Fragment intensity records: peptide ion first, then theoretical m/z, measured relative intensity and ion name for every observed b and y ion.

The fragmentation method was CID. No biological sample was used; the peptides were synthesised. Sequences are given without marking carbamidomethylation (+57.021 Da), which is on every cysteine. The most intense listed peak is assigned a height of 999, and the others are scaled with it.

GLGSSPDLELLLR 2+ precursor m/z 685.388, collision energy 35
228.134 (20) <b3>;
288.203 (57) <y2>;
315.166 (45) <b4>;
401.287 (64) <y3>;
402.198 (115) <b5>;
436.266 (1) <y7 2+>;
484.792 (167) <y8 2+>;
499.251 (3) <b6>;
514.371 (90) <y4>;
528.308 (108) <y9 2+>;
571.824 (18) <y10 2+>;
600.335 (193) <y11 2+>;
614.278 (16) <b7>;
643.414 (101) <y5>;
656.877 (22) <y12 2+>;
727.362 (18) <b8>;
756.498 (48) <y6>;
856.405 (30) <b9>;
871.525 (33) <y7>;
968.578 (999) <y8>;
969.489 (544) <b10>;
1055.609 (258) <y9>;
1082.573 (38) <b11>;
1142.642 (44) <y10>;
1195.657 (31) <b12>;
1199.663 (109) <y11>

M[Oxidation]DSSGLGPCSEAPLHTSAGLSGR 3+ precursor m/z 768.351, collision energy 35
232.140 (2) <y2>;
245.143 (16) <y5 2+>;
263.070 (64) <b2>;
319.172 (6) <y3>;
324.177 (1) <y7 2+>;
350.102 (16) <b3>;
432.257 (7) <y4>;
437.134 (22) <b4>;
443.230 (34) <y9 2+>;
489.278 (36) <y5>;
494.155 (22) <b5>;
548.299 (122) <y11 2+>;
560.315 (29) <y6>;
583.817 (160) <y12 2+>;
607.239 (125) <b6>;
647.347 (56) <y7>;
648.339 (34) <y13 2+>;
664.261 (54) <b7>;
691.855 (67) <y14 2+>;
748.395 (84) <y8>;
778.329 (7) <b15 2+>;
820.396 (450) <y16 2+>;
828.853 (8) <b16 2+>;
848.907 (999) <y17 2+>;
872.369 (8) <b17 2+>;
885.454 (35) <y9>;
905.449 (167) <y18 2+>;
907.888 (11) <b18 2+>;
921.344 (26) <b9>;
933.960 (402) <y19 2+>;
936.399 (13) <b19 2+>;
977.476 (353) <y20 2+>;
992.941 (8) <b20 2+>;
998.538 (7) <y10>;
1008.376 (9) <b10>;
1020.992 (281) <y21 2+>;
1036.457 (10) <b21 2+>;
1064.967 (34) <b22 2+>;
1078.505 (64) <y22 2+>;
1095.591 (74) <y11>;
1137.419 (40) <b11>;
1166.628 (30) <y12>;
1208.456 (70) <b12>;
1295.670 (5) <y13>;
1305.509 (2) <b13>;
1382.702 (3) <y14>;
1418.593 (2) <b14>;
1866.913 (2) <y19>

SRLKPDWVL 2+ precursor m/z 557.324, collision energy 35
231.170 (22) <y2>;
243.163 (3) <b4 2+>;
244.140 (51) <b2>;
291.690 (1) <b5 2+>;
349.203 (40) <b6 2+>;
357.224 (51) <b3>;
379.216 (4) <y6 2+>;
417.250 (27) <y3>;
435.758 (7) <y7 2+>;
442.243 (263) <b7 2+>;
485.319 (375) <b4>;
491.777 (999) <b8 2+>;
513.808 (11) <y8 2+>;
532.277 (1) <y4>;
582.372 (10) <b5>;
629.329 (89) <y5>;
697.399 (312) <b6>;
757.424 (8) <y6>;
870.508 (21) <y7>;
883.478 (69) <b7>;
982.547 (12) <b8>

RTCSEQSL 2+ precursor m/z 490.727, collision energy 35
219.134 (547) <y2>;
253.113 (7) <b4 2+>;
258.156 (107) <b2>;
347.193 (236) <y3>;
381.664 (73) <b6 2+>;
418.187 (180) <b3>;
425.180 (829) <b7 2+>;
476.235 (121) <y4>;
505.219 (62) <b4>;
563.267 (58) <y5>;
634.261 (455) <b5>;
723.298 (114) <y6>;
762.320 (999) <b6>;
824.345 (16) <y7>;
849.352 (480) <b7>

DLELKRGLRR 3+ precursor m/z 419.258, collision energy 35
166.114 (4) <y2 2+>;
175.119 (255) <y1>;
222.656 (3) <y3 2+>;
229.118 (175) <b2>;
251.166 (40) <y4 2+>;
300.174 (239) <b5 2+>;
329.217 (80) <y5 2+>;
358.161 (88) <b3>;
378.224 (36) <b6 2+>;
393.264 (257) <y6 2+>;
444.304 (11) <y3>;
449.806 (454) <y7 2+>;
463.277 (20) <b8 2+>;
471.245 (13) <b4>;
501.326 (49) <y4>;
514.328 (999) <y8 2+>;
541.327 (589) <b9 2+>;
570.870 (29) <y9 2+>;
599.340 (18) <b5>;
657.427 (1) <y5>;
755.441 (5) <b6>;
785.522 (1) <y6>;
812.462 (9) <b7>;
898.606 (1) <y7>;
925.547 (5) <b8>

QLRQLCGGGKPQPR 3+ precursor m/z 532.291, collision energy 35
175.119 (19) <y1>;
199.629 (8) <b3 2+>;
242.150 (8) <b2>;
249.145 (24) <y4 2+>;
272.172 (34) <y2>;
313.193 (14) <y5 2+>;
320.200 (12) <b5 2+>;
341.703 (14) <y6 2+>;
370.214 (27) <y7 2+>;
398.725 (78) <y8 2+>;
400.216 (23) <b6 2+>;
400.230 (23) <y3>;
457.237 (18) <b8 2+>;
478.740 (68) <y9 2+>;
497.283 (658) <y4>;
526.310 (999) <b4>;
549.795 (9) <b10 2+>;
598.322 (18) <b11 2+>;
599.311 (23) <y11 2+>;
625.378 (31) <y5>;
639.394 (72) <b5>;
662.351 (32) <b12 2+>;
677.362 (75) <y12 2+>;
682.399 (51) <y6>;
710.878 (36) <b13 2+>;
733.904 (47) <y13 2+>;
739.421 (34) <y7>;
796.442 (96) <y8>;
799.424 (35) <b6>;
856.446 (15) <b7>;
913.467 (34) <b8>;
956.473 (14) <y9>;
970.489 (65) <b9>;
1069.557 (1) <y10>;
1098.584 (8) <b10>

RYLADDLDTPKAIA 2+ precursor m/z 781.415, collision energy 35
274.176 (1) <y3>;
320.172 (7) <b2>;
402.271 (21) <y4>;
424.219 (8) <b7 2+>;
433.256 (21) <b3>;
499.324 (120) <y5>;
504.293 (24) <b4>;
532.256 (14) <b9 2+>;
565.290 (11) <y11 2+>;
580.783 (22) <b10 2+>;
600.372 (155) <y6>;
619.320 (163) <b5>;
644.830 (100) <b11 2+>;
680.349 (999) <b12 2+>;
703.364 (16) <y13 2+>;
715.398 (47) <y7>;
734.347 (210) <b6>;
736.891 (628) <b13 2+>;
828.483 (77) <y8>;
847.431 (105) <b7>;
943.509 (115) <y9>;
962.458 (492) <b8>;
1058.536 (12) <y10>;
1063.505 (690) <b9>;
1129.573 (6) <y11>;
1160.558 (10) <b10>;
1242.658 (5) <y12>;
1288.653 (45) <b11>;
1359.690 (6) <b12>;
1405.721 (4) <y13>

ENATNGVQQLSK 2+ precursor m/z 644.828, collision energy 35
234.145 (397) <y2>;
244.093 (134) <b2>;
315.130 (116) <b3>;
347.229 (307) <y3>;
351.711 (58) <y6 2+>;
380.222 (130) <y7 2+>;
416.178 (113) <b4>;
437.243 (47) <y8 2+>;
475.287 (416) <y4>;
523.285 (277) <y10 2+>;
530.221 (300) <b5>;
580.307 (340) <y11 2+>;
587.242 (250) <b6>;
603.346 (999) <y5>;
686.310 (397) <b7>;
702.414 (193) <y6>;
759.436 (816) <y7>;
814.369 (93) <b8>;
873.479 (403) <y8>;
942.428 (48) <b9>;
974.527 (267) <y9>;
1045.564 (261) <y10>;
1055.512 (227) <b10>;
1142.544 (267) <b11>;
1159.607 (274) <y11>

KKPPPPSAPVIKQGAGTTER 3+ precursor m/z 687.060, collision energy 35
203.108 (1) <y3 2+>;
226.155 (3) <b4 2+>;
257.197 (27) <b2>;
282.143 (1) <y5 2+>;
304.162 (2) <y2>;
323.208 (3) <b6 2+>;
346.172 (1) <y7 2+>;
354.250 (6) <b3>;
402.242 (1) <b8 2+>;
405.209 (4) <y3>;
410.201 (7) <y8 2+>;
450.769 (5) <b9 2+>;
451.303 (5) <b4>;
474.249 (20) <y9 2+>;
500.303 (5) <b10 2+>;
506.257 (2) <y4>;
530.791 (9) <y10 2+>;
548.355 (2) <b5>;
556.845 (29) <b11 2+>;
563.278 (15) <y5>;
580.325 (2) <y11 2+>;
620.892 (31) <b12 2+>;
628.852 (22) <y12 2+>;
634.315 (8) <y6>;
664.370 (11) <y13 2+>;
691.337 (9) <y7>;
707.886 (4) <y14 2+>;
713.432 (6) <b14 2+>;
732.440 (1) <b7>;
748.951 (15) <b15 2+>;
756.412 (10) <y15 2+>;
777.462 (8) <b16 2+>;
803.477 (3) <b8>;
804.939 (95) <y16 2+>;
819.396 (41) <y8>;
827.986 (2) <b17 2+>;
853.465 (83) <y17 2+>;
900.530 (23) <b9>;
901.992 (999) <y18 2+>;
947.490 (9) <y9>;
966.039 (11) <y19 2+>;
999.599 (5) <b10>;
1060.575 (3) <y10>;
1112.683 (11) <b11>;
1159.643 (1) <y11>;
1240.778 (2) <b12>;
1256.696 (3) <y12>;
1327.733 (1) <y13>;
1511.818 (1) <y15>;
1608.870 (1) <y16>

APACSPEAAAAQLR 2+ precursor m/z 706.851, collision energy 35
240.134 (37) <b3>;
288.203 (22) <y2>;
400.165 (73) <b4>;
415.230 (3) <y8 2+>;
416.262 (78) <y3>;
463.756 (64) <y9 2+>;
487.197 (205) <b5>;
487.299 (205) <y4>;
507.272 (26) <y10 2+>;
558.336 (155) <y5>;
584.250 (7) <b6>;
587.288 (35) <y11 2+>;
622.806 (23) <y12 2+>;
629.373 (153) <y6>;
671.333 (385) <y13 2+>;
700.410 (113) <y7>;
713.292 (15) <b7>;
784.329 (44) <b8>;
829.453 (52) <y8>;
855.367 (49) <b9>;
926.404 (999) <b10>;
926.505 (999) <y9>;
997.441 (24) <b11>;
1013.537 (432) <y10>;
1125.499 (15) <b12>;
1173.568 (143) <y11>;
1238.583 (15) <b13>;
1244.605 (114) <y12>;
1341.658 (2) <y13>